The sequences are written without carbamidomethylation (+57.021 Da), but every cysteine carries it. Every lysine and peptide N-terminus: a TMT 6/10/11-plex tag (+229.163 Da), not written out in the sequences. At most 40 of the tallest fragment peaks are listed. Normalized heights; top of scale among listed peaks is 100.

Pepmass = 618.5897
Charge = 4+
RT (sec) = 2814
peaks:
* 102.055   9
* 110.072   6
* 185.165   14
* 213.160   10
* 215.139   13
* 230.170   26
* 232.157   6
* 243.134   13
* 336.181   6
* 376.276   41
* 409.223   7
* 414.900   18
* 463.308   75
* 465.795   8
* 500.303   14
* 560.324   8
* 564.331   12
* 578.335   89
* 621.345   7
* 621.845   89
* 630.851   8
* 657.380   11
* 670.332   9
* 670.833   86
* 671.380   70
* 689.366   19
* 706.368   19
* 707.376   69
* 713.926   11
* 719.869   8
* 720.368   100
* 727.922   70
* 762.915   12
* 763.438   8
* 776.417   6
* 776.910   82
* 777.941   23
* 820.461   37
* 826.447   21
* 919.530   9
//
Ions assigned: 376.276 -> y1+ | 463.308 -> y2+ | 232.157 -> y2++ | 578.335 -> y3+ | 707.376 -> y4+ | 820.461 -> y5+ | 919.530 -> y6+ | 465.795 -> b4++ | 670.833 -> b7++ | 720.368 -> b8++ | 776.910 -> b9++ | 826.447 -> b10++ | 560.324 -> y3-H2O+ | 689.366 -> y4-H2O+ | 500.303 -> b5-H3PO4++ | 564.331 -> b6-H3PO4++ | 621.845 -> b7-H3PO4++ | 671.380 -> b8-H3PO4++ | 727.922 -> b9-H3PO4++ | 185.165 -> internal-VL-CO | 213.160 -> internal-VL | 215.139 -> internal-LE-CO | 243.134 -> internal-LE | 102.055 -> imm E | 230.170 -> whole tag
Interpretation: KQSQS(ph)QDVLVLEDSK - moderate or KQS(ph)QSQDVLVLEDSK - very weak
Positional isomers that this scan does not fully resolve.
Observed mass: 2470.330 Da

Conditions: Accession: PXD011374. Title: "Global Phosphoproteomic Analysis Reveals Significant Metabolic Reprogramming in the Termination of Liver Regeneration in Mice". Species of origin: Mus musculus. Recorded for this sample: material: liver; extract: phosphopeptides (IMAC enrichment). Protease: trypsin. The mass spectrometer used was Q Exactive Plus, with HCD as the fragmentation method.